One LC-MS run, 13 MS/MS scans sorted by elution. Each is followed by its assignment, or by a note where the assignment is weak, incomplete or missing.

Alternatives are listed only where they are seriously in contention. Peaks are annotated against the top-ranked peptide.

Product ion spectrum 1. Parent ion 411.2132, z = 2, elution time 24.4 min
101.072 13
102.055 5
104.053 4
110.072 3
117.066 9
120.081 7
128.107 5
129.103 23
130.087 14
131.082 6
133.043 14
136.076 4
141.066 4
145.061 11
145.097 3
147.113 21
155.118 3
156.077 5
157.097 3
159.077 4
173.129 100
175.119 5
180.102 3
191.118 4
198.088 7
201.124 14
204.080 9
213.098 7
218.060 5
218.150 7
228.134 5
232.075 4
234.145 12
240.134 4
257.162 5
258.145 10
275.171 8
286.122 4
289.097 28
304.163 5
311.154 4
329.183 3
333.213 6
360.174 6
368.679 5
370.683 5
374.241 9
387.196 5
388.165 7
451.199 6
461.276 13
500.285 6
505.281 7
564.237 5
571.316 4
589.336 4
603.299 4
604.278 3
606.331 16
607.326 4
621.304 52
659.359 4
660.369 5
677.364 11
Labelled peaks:
129.103	y1-H2O
130.087	y1-NH3
133.043	C(cam) immonium
147.113	y1
173.129	a2
201.124	b2
218.060	internal C[+57.0215]G
228.134	internal GAV
234.145	y2
240.134	internal AVS-H2O
258.145	internal AVS
289.097	internal C[+57.0215]GA
311.154	y6++
333.213	y3
388.165	internal VC[+57.0215]GA
461.276	y5
604.278	y6-NH3
621.304	y6
ID: TVC[+57.0215]GAVSK (likely)

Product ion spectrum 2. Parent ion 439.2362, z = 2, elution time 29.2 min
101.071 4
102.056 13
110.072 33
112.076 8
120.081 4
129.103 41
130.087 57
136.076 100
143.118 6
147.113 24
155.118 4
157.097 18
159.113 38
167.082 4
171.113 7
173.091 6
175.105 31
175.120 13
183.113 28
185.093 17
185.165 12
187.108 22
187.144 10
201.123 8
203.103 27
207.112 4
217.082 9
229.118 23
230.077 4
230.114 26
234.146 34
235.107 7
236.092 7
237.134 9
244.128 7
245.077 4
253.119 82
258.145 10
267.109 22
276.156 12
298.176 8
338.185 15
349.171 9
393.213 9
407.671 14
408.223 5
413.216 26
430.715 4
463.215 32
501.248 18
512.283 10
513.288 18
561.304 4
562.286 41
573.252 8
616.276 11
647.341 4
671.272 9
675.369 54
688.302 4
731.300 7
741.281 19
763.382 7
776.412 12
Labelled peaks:
129.103	y1-H2O
130.087	y1-NH3
147.113	y1
175.105	a2
185.093	b2-H2O
203.103	b2
234.146	y2
298.176	b3-H2O
338.185	y6++
349.171	y3
430.715	prec-NH3++
463.215	y4
562.286	y5
675.369	y6
776.412	y7
ID: TTLVNDSK (near certain)

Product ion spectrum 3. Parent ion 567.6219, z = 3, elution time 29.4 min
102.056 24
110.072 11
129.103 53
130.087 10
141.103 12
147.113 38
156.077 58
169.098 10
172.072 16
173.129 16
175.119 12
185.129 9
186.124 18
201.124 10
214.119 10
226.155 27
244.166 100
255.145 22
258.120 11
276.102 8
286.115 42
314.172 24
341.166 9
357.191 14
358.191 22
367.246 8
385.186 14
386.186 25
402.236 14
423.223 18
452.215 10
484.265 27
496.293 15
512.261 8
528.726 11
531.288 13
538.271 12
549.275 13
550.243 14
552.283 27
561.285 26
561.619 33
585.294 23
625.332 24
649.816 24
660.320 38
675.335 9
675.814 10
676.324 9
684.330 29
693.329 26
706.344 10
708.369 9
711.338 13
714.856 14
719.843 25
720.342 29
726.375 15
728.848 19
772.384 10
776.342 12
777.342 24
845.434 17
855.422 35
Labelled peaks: none made
ID: unknown

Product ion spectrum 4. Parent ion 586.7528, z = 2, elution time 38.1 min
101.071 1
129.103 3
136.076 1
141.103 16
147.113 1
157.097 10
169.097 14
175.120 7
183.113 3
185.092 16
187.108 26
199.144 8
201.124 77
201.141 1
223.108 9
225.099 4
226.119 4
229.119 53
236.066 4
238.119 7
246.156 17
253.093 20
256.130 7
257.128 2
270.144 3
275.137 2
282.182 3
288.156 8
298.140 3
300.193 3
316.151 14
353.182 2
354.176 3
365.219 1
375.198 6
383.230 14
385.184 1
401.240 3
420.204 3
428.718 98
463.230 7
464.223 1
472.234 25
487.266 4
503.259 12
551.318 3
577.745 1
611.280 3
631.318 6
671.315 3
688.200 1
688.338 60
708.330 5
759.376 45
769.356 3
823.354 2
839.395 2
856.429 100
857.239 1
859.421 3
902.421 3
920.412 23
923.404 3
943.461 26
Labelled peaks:
175.120	y1
225.099	a2
253.093	b2
577.745	prec-H2O++
708.330	y6
823.354	y7
920.412	y8
ID: DHPDAFEEGR (toss-up)

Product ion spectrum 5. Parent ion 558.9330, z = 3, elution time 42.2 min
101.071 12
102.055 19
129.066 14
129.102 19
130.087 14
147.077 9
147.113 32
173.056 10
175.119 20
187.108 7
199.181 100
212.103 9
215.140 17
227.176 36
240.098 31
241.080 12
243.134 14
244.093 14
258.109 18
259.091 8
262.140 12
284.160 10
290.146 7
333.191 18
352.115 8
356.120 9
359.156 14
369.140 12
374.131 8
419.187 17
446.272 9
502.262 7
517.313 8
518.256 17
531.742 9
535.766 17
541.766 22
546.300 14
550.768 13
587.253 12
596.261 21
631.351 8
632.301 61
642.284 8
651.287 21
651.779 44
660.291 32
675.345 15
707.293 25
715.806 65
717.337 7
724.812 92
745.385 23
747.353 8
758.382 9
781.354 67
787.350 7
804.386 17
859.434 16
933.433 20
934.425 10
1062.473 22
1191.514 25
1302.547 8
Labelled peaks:
102.055	E immonium
175.119	y1
215.140	a2
243.134	b2
290.146	y2
518.256	y4
651.287	y10-H2O++
651.779	y10-NH3++
660.291	y10++
781.354	y12++
1302.547	y10-NH3
ID: LELWEDEELEVDR (very likely)

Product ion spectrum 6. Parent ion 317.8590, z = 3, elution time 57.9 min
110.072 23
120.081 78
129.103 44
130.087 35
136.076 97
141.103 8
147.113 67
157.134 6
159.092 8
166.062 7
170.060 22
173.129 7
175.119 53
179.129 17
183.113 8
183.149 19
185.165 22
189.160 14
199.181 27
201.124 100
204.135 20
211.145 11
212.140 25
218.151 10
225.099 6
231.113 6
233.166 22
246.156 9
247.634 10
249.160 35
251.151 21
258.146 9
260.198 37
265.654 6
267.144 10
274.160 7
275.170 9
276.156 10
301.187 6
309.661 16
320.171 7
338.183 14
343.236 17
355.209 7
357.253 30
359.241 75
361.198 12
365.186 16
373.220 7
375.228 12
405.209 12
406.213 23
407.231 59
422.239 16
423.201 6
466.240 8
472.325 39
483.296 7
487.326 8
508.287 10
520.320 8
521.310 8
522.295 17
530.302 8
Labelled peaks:
110.072	H immonium
129.103	y1-H2O
130.087	y1-NH3
147.113	y1
179.129	y3++
251.151	b2
260.198	y2
320.171	b3-H2O
338.183	b3
357.253	y3
483.296	y5-H2O
508.287	b5
ID: IHSIGSPLK (likely)

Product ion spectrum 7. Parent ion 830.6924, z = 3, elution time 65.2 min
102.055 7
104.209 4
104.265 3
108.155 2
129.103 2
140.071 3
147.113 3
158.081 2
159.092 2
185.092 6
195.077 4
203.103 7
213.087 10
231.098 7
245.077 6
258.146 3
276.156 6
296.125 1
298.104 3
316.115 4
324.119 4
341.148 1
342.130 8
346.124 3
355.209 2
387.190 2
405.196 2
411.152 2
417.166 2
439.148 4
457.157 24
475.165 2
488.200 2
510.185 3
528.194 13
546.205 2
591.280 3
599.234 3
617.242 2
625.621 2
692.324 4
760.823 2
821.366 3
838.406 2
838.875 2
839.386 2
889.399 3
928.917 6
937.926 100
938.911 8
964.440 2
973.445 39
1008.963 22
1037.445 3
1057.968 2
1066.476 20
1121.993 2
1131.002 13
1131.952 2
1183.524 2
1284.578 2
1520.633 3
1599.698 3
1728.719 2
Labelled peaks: none made
ID: no reliable match
Part of the spectrum fits: ETEDAAPTRPQEESEETWEEK/3 at m/z 831.03, with y1 147.113, b2 231.098, y2 276.156, y3 405.196, b4 475.165, b5 546.205, y4 591.280, b6 617.242, y5 692.324, y6 821.366, y8 1037.445, y12 1520.633

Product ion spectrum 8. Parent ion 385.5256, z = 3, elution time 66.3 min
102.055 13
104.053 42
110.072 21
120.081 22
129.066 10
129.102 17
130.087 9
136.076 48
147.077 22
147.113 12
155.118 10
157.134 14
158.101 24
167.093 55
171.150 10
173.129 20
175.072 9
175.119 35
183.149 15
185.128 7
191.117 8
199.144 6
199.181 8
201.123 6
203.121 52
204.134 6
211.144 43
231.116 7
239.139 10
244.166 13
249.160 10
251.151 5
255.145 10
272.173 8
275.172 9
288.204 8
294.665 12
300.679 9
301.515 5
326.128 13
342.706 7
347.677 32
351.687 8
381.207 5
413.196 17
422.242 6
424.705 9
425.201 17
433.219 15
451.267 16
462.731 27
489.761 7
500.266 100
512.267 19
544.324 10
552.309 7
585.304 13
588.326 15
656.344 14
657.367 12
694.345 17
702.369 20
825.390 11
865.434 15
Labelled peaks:
104.053	M immonium
175.119	y1
203.121	a2
231.116	b2
288.204	y2
347.677	y5++
413.196	y6++
462.731	y7++
512.267	y8++
694.345	y5
825.390	y6
ID: MVVMVC[+57.0215]M[+15.9949]LR (toss-up)

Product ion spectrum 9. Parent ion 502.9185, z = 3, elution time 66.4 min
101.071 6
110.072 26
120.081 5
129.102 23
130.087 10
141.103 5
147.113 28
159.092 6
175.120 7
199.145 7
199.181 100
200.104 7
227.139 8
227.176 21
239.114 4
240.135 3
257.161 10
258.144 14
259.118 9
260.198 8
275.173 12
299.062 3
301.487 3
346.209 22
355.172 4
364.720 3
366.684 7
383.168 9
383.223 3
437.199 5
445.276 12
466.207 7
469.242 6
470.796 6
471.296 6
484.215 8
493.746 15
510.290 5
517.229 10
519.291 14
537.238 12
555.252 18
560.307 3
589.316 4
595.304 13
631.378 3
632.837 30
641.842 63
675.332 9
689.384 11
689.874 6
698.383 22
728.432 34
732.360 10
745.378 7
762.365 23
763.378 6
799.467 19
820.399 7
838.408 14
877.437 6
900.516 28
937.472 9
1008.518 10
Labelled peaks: none made
ID: unidentified

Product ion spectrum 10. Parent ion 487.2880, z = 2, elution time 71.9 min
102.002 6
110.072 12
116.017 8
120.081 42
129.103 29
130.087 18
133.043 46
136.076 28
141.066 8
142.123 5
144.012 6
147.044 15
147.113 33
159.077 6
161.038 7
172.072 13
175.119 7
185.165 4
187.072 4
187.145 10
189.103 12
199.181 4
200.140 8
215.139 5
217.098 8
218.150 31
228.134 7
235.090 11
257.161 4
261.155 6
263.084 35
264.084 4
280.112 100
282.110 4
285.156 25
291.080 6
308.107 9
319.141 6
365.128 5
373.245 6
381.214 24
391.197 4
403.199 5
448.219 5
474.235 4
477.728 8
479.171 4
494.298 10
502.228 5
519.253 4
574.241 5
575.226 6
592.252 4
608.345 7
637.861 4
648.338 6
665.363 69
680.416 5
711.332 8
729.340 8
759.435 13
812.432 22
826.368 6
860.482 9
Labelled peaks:
129.103	y1-H2O
130.087	y1-NH3
147.113	y1
187.145	a2
215.139	b2
261.155	y2
759.435	y7
860.482	y8
ID: ITSALNLNK (likely)
Probably mixed in: C[+57.0215]FGNLYAK/2 at m/z 486.73, with y2 218.150, b2 308.107, b3 365.128, y3 381.214, b4 479.171, y4 494.298, b5 592.252, y6 665.363, y7 812.432

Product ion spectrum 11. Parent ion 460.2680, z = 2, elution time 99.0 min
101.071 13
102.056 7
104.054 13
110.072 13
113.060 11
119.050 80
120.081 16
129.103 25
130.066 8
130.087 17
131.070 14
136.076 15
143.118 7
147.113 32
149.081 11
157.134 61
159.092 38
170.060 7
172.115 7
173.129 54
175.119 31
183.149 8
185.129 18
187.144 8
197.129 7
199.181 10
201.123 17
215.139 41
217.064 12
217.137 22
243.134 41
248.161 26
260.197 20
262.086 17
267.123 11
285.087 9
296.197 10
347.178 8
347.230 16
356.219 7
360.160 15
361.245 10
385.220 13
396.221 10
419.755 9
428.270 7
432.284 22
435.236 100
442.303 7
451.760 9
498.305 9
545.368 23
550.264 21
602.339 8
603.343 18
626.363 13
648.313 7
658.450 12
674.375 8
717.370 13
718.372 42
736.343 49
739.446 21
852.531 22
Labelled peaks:
104.054	M immonium
129.103	y1-H2O
130.087	y1-NH3
147.113	y1
248.161	y2
262.086	b2
347.178	a3
361.245	y3
428.270	prec-CH4SO++
432.284	y4
451.760	prec-NH3++
545.368	y5
658.450	y6
ID: M[+15.9949]NLLALTK (very likely); else LTC[+57.0215]LATLK (long shot)
The fragments do not clearly separate these candidates.

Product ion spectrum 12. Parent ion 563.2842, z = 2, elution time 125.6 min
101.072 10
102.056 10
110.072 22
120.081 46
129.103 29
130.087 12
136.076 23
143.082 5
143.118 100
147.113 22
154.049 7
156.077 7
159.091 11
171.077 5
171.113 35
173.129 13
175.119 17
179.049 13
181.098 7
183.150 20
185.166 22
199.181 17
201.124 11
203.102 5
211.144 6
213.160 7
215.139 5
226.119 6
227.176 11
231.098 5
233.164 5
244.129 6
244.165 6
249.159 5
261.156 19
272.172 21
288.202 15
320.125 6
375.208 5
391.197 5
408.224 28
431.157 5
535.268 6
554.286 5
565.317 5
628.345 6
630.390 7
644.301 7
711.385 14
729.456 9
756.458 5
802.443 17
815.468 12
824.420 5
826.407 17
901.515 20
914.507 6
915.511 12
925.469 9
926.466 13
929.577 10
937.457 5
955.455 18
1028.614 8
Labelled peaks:
102.056	E immonium
120.081	F immonium
129.103	y1-H2O
130.087	y1-NH3
143.118	a2
147.113	y1
171.113	b2
244.129	y2-NH3
261.156	y2
320.125	internal DFG
391.197	y3-NH3
408.224	y3
711.385	y6
826.407	y7
955.455	y8
ID: GLEDFGVFNK (very likely)

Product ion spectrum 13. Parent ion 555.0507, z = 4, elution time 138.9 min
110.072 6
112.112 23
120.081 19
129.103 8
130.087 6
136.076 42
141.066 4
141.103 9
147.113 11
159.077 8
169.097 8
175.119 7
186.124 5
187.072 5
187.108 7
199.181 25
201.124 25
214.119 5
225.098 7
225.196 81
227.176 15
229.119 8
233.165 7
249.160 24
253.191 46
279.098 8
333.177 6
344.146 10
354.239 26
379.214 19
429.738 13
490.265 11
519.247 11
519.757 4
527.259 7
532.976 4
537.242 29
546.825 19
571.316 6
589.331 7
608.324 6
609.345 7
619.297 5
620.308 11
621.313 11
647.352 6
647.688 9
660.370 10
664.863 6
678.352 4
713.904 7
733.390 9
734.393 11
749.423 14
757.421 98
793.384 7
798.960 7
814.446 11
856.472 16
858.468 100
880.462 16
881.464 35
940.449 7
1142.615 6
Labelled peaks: none made
ID: no confident match

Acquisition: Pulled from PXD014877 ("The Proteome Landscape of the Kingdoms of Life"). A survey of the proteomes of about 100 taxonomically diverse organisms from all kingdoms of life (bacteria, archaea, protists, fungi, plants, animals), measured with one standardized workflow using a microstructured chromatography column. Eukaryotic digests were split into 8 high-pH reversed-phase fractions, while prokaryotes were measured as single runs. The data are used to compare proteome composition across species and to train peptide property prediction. Sample conditions: organism: Gallus gallus; fraction: high-pH fraction 7. Protein digestion was performed with trypsin. The instrument in this experiment was Q Exactive; ions were fragmented by HCD.